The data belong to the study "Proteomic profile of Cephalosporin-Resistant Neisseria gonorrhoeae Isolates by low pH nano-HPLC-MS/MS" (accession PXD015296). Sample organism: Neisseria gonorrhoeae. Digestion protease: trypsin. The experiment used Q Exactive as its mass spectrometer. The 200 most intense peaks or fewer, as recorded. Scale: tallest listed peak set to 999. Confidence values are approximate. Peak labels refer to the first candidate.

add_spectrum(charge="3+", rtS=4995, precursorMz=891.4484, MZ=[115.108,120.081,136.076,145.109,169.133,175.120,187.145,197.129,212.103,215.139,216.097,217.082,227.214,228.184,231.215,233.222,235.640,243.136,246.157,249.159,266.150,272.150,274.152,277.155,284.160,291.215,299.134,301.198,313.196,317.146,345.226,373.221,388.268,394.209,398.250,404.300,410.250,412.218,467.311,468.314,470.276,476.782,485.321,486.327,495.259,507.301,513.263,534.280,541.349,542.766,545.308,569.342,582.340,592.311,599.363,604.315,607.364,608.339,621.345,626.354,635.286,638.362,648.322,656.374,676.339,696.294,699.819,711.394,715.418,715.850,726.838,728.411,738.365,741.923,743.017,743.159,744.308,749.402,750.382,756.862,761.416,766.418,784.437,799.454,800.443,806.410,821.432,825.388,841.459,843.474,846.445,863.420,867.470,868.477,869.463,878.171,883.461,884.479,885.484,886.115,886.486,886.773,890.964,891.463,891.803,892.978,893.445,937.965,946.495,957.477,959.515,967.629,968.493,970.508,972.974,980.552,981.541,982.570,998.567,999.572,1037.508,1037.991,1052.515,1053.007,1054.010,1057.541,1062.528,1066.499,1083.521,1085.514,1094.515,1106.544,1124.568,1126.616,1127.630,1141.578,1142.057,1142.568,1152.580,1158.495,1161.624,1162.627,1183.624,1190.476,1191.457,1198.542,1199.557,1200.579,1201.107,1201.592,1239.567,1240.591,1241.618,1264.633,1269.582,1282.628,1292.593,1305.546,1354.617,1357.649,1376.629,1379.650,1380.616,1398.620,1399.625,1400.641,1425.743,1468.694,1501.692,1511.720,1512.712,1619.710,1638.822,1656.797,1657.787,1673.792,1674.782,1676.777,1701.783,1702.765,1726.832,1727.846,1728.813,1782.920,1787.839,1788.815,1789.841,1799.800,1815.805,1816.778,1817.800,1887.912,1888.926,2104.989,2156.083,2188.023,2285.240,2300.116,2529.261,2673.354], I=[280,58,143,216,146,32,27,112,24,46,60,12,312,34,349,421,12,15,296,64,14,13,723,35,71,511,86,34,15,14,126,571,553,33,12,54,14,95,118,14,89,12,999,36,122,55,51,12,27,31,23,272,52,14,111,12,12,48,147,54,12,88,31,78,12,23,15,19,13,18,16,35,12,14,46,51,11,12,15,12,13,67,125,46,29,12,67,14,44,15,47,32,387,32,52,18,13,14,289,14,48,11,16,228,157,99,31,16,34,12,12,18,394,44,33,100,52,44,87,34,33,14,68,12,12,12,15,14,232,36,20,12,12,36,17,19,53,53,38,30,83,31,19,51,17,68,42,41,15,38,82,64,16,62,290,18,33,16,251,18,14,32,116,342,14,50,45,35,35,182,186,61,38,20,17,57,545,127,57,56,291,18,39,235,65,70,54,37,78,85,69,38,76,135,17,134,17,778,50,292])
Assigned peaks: {"291.215": "y(1) +K[+144.1021]", "388.268": "y(2) +P", "485.321": "y(3) +P", "599.363": "y(4) +N", "728.411": "y(5) +E", "799.454": "y(6) +A", "1083.521": "y(8) +D[+21.9819]F", "1198.542": "y(9) +D", "1269.582": "y(10) +A", "635.286": "y(10)++", "1398.620": "y(11) +E", "699.819": "y(11)++", "1511.720": "y(12) +I", "1674.782": "y(13) +Y", "1787.839": "y(14) +I", "1888.926": "y(15) +T", "1052.515": "y(17)++ +SQ", "2300.116": "y(19) +PV", "274.152": "b(1) +[+144.1021]-E", "373.221": "b(2) +V", "470.276": "b(3) +P", "569.342": "b(4) +V", "656.374": "b(5) +S", "784.437": "b(6) +Q", "885.484": "b(7) +T", "998.567": "b(8) +I", "1161.624": "b(9) +Y", "1726.832": "b(14)", "2188.023": "b(18)", "467.311": "y(3)-H2O", "582.340": "y(4)-NH3", "1066.499": "y(8)-NH3", "1380.616": "y(11)-H2O", "1142.057": "y(19)-NH3++", "638.362": "b(5)-H2O", "766.418": "b(6)-H2O", "867.470": "b(7)-H2O", "980.552": "b(8)-H2O", "981.541": "b(8)-NH3", "246.157": "a(1)", "345.226": "a(2)", "541.349": "a(4)", "169.133": "internal VP-CO", "187.145": "internal TI-CO", "197.129": "internal VP", "212.103": "internal NP", "215.139": "internal TI", "216.097": "internal SQ", "243.136": "internal IE", "249.159": "internal IY-CO", "266.150": "internal PVS-H2O", "277.155": "internal IY", "284.160": "internal PVS", "299.134": "internal SQT-H2O", "317.146": "internal SQT", "412.218": "internal PVSQ", "513.263": "internal PVSQT", "626.354": "internal PVSQTI", "120.081": "imm. F", "136.076": "imm. Y", "145.109": "tag ion", "115.108": "reporter", "468.314": "y(3)-H2O isotope", "486.327": "y(3) isotope", "868.477": "b(7)-H2O isotope", "886.486": "b(7) isotope", "999.572": "b(8) isotope", "1053.007": "y(17)++ isotope", "1142.568": "y(19)-NH3++ isotope", "1162.627": "b(9) isotope", "1399.625": "y(11) isotope", "1512.712": "y(12) isotope", "1727.846": "b(14) isotope"}
Top hit: [+144.1021]-EVPVSQTIYIEADDFAENPPK[+144.1021] plus a sodium ion in place of a proton (+21.982 Da), site not determined
Est. probability: 0.90
Organism: Neisseria gonorrhoeae